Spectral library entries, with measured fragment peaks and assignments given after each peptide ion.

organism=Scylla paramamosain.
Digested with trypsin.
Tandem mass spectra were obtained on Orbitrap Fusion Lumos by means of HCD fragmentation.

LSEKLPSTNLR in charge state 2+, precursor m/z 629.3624
101.071, 3
102.055, 4 imm. E
110.071, 10
112.087, 2 imm. R-NH3
115.087, 2
116.071, 2
120.081, 3
127.087, 2
129.102, 18
130.086, 3
136.076, 4
143.118, 2
147.113, 3
156.113, 3
157.109, 2 y1-H2O
158.093, 8 y1-NH3
171.076, 1 int(ST-H2O)
173.129, 3 a2
175.119, 32 y1
178.299, 2
178.306, 5
183.113, 2 b2-H2O
187.144, 8
189.087, 1 int(ST)
199.071, 2 int(SE-H2O)
199.181, 7
201.123, 7 b2
215.139, 1
216.098, 2 int(TN)
217.082, 1 int(SE)
226.082, 2
227.176, 3
229.118, 5
240.134, 7 int(EK-H2O)
253.166, 2
258.145, 2 int(EK)
260.197, 1
271.177, 10 y2-NH3
282.145, 1
288.203, 100 y2
304.162, 1
326.183, 1
342.202, 10
368.193, 2
385.220, 1 y3-NH3
386.204, 5
403.231, 2
458.261, 2 b4
499.287, 3
561.804, 2
571.346, 1 b5
586.369, 2
590.327, 1 y5
597.322, 2
612.373, 3
669.367, 2 y6-H2O
670.351, 2 y6-NH3
687.379, 21 y6
740.442, 1
798.448, 1
800.462, 6 y7
841.490, 3
869.486, 2
928.560, 2 y8
Confidence in the match: 99%

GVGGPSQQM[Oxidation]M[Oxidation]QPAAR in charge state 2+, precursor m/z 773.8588
101.071, 12 imm. Q
110.071, 10
115.087, 9
116.071, 5
127.087, 13
129.102, 44 a2
141.102, 11
155.082, 12
157.097, 30 b2
158.092, 8 y1-NH3
167.082, 13
169.097, 12
175.119, 45 y1
178.303, 25
184.108, 6
185.092, 13
202.119, 7
212.103, 13 int(GGP)
214.119, 6 b3
216.098, 6
224.103, 9 int(GPS-H2O)
229.129, 11 y2-NH3
240.097, 6
240.134, 7 int(PAA)
242.113, 7 int(GPS)
246.156, 16 y2
254.114, 6
269.125, 6
271.140, 5 b4
276.102, 5
281.124, 8
295.140, 13 int(PSQ-H2O)
299.135, 6 int(GGPS)
300.167, 6 y3-NH3
313.151, 11 int(PSQ)
317.194, 9 y3
344.156, 5 int(SQQ)
354.214, 5
380.193, 5
392.158, 4
397.220, 27 y4-NH3
406.172, 5
409.183, 6
412.230, 12
414.246, 100 y4
468.257, 14
525.278, 12 y5-NH3
542.304, 20 y5
625.341, 23 y6-CH4SO
689.337, 10 y6
708.378, 45
751.385, 11
810.421, 5
819.410, 18
836.436, 52
883.410, 7
900.433, 16 y8-CH4SO
947.468, 19
964.497, 23
1034.502, 4
1051.528, 32
1148.581, 13
1205.600, 5
1262.623, 13
Confidence in the match: 99%